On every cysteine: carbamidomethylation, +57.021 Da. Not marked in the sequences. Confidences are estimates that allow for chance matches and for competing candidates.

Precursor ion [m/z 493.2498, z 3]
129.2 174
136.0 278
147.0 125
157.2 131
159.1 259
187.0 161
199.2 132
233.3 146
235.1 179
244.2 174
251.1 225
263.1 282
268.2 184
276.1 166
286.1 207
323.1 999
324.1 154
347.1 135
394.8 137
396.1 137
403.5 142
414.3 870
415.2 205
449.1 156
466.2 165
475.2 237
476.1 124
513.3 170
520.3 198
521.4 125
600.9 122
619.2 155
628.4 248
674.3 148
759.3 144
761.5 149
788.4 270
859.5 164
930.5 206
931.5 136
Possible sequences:
1) ADVYVAACDVPGIK 99%
Precursor mass error: -0.5 ppm
Intensity explained: 54%
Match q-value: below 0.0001
Residues the ladder does not order: A1-D2, P11-I13
Peak identities:
129.2 174 y_1-H2O
136.0 278 Y immonium
147.0 125 y_1
157.2 131 ?
159.1 259 a_2 or y_3^2+
187.0 161 b_2
199.2 132 ?
233.3 146 ?
235.1 179 ?
244.2 174 ?
251.1 225 ?
263.1 282 ?
268.2 184 b_3-H2O
276.1 166 ?
286.1 207 b_3
323.1 999 ?
324.1 154 ?
347.1 135 ?
394.8 137 y_7^2+
396.1 137 ?
403.5 142 ?
414.3 870 y_4
415.2 205 y_4 13C
449.1 156 b_4
466.2 165 y_9^2+
475.2 237 ?
476.1 124 ?
513.3 170 y_5
520.3 198 a_5
521.4 125 ?
600.9 122 b_12-H2O^2+
619.2 155 b_6
628.4 248 y_6
674.3 148 ?
759.3 144 ?
761.5 149 ?
788.4 270 y_7
859.5 164 y_8
930.5 206 y_9
931.5 136 y_9 13C

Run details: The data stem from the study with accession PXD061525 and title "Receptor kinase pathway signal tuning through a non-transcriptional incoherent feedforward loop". The material is from Arabidopsis thaliana. The study asks how CLE45 peptide signalling through the receptor kinase BAM3 regulates its downstream effector MAKR5 in Arabidopsis vascular development. MAKR5-GFP was immunoprecipitated from wild-type or bam3-2 backgrounds after mock or CLE45 treatment in three experiments (roots, seedlings, VISUAL-assay cotyledons). Interactors and MAKR5 phosphorylation were analysed by LC-MS/MS. Digestion protease: trypsin. Instrument of acquisition: Orbitrap Fusion. Fragment tolerance: 0.5 m/z.